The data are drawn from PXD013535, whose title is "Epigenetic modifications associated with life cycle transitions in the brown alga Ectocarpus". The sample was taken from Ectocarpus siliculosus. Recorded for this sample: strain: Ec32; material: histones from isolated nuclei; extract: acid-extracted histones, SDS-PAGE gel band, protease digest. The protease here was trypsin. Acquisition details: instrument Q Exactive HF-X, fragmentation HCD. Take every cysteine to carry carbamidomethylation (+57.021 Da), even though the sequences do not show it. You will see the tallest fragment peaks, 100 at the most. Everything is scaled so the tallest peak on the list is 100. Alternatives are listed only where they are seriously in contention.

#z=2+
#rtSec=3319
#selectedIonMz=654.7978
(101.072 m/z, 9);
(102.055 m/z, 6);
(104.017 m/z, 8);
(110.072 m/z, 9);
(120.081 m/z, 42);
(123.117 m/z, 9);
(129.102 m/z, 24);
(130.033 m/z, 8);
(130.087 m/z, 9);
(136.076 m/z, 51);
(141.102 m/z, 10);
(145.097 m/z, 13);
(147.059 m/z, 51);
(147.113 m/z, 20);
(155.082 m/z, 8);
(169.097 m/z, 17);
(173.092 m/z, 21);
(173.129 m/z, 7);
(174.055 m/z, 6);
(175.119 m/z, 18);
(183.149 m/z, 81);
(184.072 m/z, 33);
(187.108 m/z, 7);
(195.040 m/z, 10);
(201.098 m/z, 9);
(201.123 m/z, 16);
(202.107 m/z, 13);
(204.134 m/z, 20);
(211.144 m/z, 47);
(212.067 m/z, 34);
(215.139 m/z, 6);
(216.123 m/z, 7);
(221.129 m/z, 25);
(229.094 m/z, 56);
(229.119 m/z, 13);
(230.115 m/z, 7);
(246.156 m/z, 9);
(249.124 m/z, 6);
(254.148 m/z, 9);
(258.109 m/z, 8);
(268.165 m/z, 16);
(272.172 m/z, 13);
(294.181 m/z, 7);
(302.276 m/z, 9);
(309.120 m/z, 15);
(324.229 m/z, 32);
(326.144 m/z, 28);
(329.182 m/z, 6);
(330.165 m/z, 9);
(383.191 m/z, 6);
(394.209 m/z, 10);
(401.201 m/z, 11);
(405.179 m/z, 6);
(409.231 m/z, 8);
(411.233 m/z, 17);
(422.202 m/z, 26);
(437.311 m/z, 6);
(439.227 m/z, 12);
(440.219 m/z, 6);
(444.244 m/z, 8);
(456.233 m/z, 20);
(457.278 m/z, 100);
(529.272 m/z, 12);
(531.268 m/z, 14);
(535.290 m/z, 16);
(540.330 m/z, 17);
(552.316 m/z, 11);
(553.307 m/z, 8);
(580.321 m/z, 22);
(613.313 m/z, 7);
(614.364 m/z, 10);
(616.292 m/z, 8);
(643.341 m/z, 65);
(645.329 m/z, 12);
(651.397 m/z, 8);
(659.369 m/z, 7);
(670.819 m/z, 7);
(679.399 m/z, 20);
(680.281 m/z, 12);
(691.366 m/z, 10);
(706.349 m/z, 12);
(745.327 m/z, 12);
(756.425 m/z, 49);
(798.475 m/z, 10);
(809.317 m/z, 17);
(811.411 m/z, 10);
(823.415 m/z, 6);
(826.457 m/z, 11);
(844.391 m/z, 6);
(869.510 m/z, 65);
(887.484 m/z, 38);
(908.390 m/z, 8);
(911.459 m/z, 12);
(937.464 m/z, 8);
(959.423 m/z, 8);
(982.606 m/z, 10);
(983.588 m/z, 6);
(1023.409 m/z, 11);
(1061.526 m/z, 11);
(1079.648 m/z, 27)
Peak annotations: {"b2": 173.092, "y1": 175.119, "y6": 809.317, "b3-H2O": 268.165, "a2": 145.097, "y5": 680.281, "y6-CH4SO": 745.327, "b4": 401.201, "y8": 1023.409, "y7": 908.390, "b2-H2O": 155.082, "y8-CH4SO": 959.423, "y7-CH4SO": 844.391, "b4-H2O": 383.191, "imm(E)": 102.055}
Putative peptide: ATLDVEGN(deam)WM(ox)R (0.70); else ATLDVEGN(deam)W(ox)MR (0.10); else another sequence or form (0.20)